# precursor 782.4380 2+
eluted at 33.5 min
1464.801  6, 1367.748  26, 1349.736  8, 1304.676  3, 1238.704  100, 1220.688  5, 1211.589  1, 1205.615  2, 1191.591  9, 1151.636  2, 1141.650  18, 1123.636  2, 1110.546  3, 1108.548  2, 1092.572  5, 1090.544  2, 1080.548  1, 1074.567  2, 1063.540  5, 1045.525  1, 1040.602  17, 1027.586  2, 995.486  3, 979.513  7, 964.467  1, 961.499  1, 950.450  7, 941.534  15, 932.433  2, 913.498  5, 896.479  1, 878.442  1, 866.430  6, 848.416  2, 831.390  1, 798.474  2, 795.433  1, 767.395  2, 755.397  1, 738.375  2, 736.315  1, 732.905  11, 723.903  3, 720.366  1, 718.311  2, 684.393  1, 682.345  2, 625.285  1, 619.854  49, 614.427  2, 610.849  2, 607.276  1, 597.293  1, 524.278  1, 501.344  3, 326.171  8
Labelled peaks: 501.344 is y(4) | 614.427 is y(5) +I | 941.534 is y(8) +DE[-18.0106]T | 1040.602 is y(9) +V | 1141.650 is y(10) +T | 1238.704 is y(11) +P | 619.854 is y(11)++ | 1367.748 is y(12) +E | 1464.801 is y(13) +P | 732.905 is y(13)++ | 326.171 is b(3) +VPE | 524.278 is b(5) +PT | 738.375 is b(7) +VD | 950.450 is b(9) +E[-18.0106]T | 1063.540 is b(10) +I | 1191.591 is b(11) +Q | 1304.676 is b(12) +I | 1123.636 is y(10)-H2O | 1220.688 is y(11)-H2O | 610.849 is y(11)-H2O++ | 1349.736 is y(12)-H2O | 723.903 is y(13)-H2O++ | 720.366 is b(7)-H2O | 831.390 is b(8)-H2O | 932.433 is b(9)-H2O | 1045.525 is b(10)-H2O | 625.285 is int. PTVDE[-18.0106]T
Ranking:
1. VPEPTVDE[-18.0106]TIQILK, tentative, 40%
2. VPEPTVD[-18.0106]ETIQILK, tentative, 40%
3. VPEPTVDET[-18.0106]IQILK, doubtful, 10%
Same sequence; the site is what is uncertain.
From protein: Chaperone protein ClpC1, chloroplastic (CLPC1, Q9FI56)
Taxon: Arabidopsis thaliana
Neutral mass: 1562.861 Da

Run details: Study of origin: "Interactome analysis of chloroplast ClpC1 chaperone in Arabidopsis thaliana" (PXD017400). Sample species: Arabidopsis thaliana. Sample conditions: material: rosette leaf, StrepTactin affinity eluate. The digesting enzyme was trypsin. Recorded on Q Exactive.